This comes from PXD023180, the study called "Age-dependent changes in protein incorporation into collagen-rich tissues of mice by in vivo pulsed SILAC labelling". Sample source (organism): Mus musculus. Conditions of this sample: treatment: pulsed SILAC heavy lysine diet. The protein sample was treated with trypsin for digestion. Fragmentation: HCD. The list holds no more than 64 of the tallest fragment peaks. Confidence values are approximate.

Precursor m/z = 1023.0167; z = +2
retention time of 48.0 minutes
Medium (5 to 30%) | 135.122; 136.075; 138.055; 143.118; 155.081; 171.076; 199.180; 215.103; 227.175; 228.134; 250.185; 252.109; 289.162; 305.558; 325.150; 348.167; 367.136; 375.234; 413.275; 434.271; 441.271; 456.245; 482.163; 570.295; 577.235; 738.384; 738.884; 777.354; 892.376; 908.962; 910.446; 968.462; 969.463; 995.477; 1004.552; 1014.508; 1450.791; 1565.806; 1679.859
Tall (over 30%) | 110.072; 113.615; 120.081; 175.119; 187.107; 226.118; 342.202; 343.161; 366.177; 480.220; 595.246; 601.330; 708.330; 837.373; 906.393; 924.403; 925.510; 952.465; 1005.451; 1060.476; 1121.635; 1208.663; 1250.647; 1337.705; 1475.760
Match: LDHNDLESVPPNLPESLR (99%)
Chemical formula: C88H141N25O31
Protein: Mimecan (Ogn, Q62000)
Precursor neutral mass: 2044.019 Da
Termini: one end was not made by the enzyme
Peak assignments:
| m/z | ion |
|---|---|
| 595.246 | b5 |
| 1208.663 | y11 |
| 837.373 | b7 |
| 906.393 | b8-H2O |
| 708.330 | b6 |
| 601.330 | y5 |
| 110.072 | immonium H |
| 366.177 | b3 |
| 924.403 | b8 |
| 1337.705 | y12 |
| 925.510 | y8 |
| 175.119 | y1 |
| 480.220 | b4 |
| 343.161 | int NDL |
| 1121.635 | y10 |
| 187.107 | int SV |
| 367.136 | int DHN |
| 252.109 | int HN |
| 375.234 | y3 |
| 577.235 | b5-H2O |
| 1450.791 | y13 |
| 228.134 | int NL |
| 348.167 | b3-H2O |
| 1014.508 | p-NH3++ |
| 1565.806 | y14 |
| 1679.859 | y15 |
| 1004.552 | y9-H2O |
| 908.962 | y16++ |
| 482.163 | int DHND |